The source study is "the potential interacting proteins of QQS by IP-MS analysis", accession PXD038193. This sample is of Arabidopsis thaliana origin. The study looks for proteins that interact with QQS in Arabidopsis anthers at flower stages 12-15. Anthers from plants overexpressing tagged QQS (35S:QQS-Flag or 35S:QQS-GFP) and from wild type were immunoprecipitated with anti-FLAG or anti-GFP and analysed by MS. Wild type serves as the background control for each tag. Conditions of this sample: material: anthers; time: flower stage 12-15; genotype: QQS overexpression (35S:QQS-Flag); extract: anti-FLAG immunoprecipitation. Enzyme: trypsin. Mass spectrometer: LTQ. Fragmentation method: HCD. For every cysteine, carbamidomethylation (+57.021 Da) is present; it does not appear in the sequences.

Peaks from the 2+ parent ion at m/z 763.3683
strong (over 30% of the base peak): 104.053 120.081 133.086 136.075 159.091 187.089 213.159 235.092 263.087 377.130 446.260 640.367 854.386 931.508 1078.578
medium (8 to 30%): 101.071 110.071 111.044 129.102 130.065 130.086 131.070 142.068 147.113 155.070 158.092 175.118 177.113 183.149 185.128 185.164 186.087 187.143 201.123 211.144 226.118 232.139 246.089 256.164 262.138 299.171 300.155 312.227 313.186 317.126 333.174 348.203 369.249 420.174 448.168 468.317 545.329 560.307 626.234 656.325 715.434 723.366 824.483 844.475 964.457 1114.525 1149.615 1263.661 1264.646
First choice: MMNAFSEGLVLADK (prob. 0.90)
PTMs: none
Chemical formula: C66H108N16O21S2
Mass error: -6.3 ppm
Cleavages seen: 11 of 13
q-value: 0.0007
Observed mass: 1524.722 Da
Fragment matches:
* 104.053 = Imm-M
* 120.081 = Imm-F
* 129.102 = y1-H2O
* 130.086 = y1-NH3
* 147.113 = y1
* 235.092 = a2
* 262.138 = y2
* 263.087 = b2
* 300.155 = int. EGL
* 317.126 = int. MNA
* 333.174 = y3
* 377.130 = b3
* 420.174 = a4
* 446.260 = y4
* 448.168 = b4
* 545.329 = y5
* 715.434 = y7
* 844.475 = y8
* 931.508 = y9
* 1078.578 = y10
* 1149.615 = y11
* 1263.661 = y12